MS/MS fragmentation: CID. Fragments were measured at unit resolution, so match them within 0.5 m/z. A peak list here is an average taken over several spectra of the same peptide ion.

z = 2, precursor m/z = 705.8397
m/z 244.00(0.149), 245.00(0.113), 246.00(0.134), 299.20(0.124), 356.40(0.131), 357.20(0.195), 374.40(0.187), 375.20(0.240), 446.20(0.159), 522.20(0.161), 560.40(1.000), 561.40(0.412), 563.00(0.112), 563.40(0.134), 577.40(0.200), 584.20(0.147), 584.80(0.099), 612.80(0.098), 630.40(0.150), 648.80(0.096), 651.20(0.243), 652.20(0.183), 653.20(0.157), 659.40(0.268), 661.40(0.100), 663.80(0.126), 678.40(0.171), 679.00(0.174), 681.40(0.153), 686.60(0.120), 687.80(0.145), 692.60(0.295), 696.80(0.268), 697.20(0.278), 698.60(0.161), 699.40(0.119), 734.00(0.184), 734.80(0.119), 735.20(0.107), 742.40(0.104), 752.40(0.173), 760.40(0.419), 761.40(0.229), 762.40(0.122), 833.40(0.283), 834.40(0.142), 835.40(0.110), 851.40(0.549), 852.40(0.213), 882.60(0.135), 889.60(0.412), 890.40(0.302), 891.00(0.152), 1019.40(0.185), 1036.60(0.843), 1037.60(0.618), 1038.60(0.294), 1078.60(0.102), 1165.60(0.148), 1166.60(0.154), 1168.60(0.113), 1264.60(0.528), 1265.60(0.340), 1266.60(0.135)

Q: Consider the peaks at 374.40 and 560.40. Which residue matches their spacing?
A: Difference 186.00, in line with tryptophan (W) (residue mass 186.08).

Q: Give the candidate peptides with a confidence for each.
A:
#1 DAGMFETVWQVK 99%

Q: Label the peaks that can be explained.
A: 244.00 is b3; 357.20 is b4-H2O; 374.40 is y3; 375.20 is b4; 522.20 is b5; 560.40 is y4; 561.40 is y4 13C; 651.20 is b6; 659.40 is y5; 696.80 is precursor-H2O++; 752.40 is b7; 760.40 is y6; 761.40 is y6 13C; 833.40 is b8-H2O; 834.40 is b8-H2O 13C; 851.40 is b8; 852.40 is b8 13C; 889.60 is y7; 890.40 is y7 13C; 1019.40 is b9-H2O; 1036.60 is y8; 1037.60 is y8 13C; 1165.60 is b10; 1264.60 is b11; 1265.60 is b11 13C

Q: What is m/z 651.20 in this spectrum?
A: Identity of m/z 651.20: b6 - the first 6 residues (DAGMFE), charge 1+.

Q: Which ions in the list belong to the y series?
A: y3, y4, y5, y6, y7 and y8.

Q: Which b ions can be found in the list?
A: b3, b4, b5, b6, b7, b8, b10 and b11.